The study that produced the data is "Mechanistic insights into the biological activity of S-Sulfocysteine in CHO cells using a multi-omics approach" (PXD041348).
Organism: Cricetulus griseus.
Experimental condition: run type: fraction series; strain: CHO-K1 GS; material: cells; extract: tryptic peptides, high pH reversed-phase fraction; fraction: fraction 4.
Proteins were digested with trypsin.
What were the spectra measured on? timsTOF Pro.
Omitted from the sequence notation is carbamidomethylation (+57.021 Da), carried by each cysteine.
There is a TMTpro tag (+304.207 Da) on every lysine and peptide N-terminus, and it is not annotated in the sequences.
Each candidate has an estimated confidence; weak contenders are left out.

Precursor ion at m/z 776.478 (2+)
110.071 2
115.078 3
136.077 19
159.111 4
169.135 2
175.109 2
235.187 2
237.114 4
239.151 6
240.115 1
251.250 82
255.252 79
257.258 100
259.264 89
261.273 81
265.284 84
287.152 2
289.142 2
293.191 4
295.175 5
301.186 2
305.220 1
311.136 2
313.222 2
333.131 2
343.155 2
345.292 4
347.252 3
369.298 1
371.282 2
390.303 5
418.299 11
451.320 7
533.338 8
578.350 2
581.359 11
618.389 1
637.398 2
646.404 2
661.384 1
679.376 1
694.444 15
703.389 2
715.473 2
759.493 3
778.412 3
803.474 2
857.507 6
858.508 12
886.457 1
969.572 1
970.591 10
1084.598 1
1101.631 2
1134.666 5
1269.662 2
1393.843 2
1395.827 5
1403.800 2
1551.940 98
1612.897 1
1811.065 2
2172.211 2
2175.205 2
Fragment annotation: imm. Y (136.077) | a1 (390.303) | b1 (418.299) | y1 (451.320) | b2 (581.359) | b3 (694.444) | b4 (857.507) | y4 (858.508) | b5 (970.591) | b6 (1101.631) | y6 (1134.666) | prec (1551.940)
Peptide: IYLYLMK
Assignment confidence: 0.90
Mods: only the fixed ones
Formula: C63[13C]14H124N10[15N]4O16S
Calculated mass: 1550.9392 Da
Cleavages seen: 6 of 6
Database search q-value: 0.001
Observed mass: 1550.941 Da
Order not shown by the fragments: none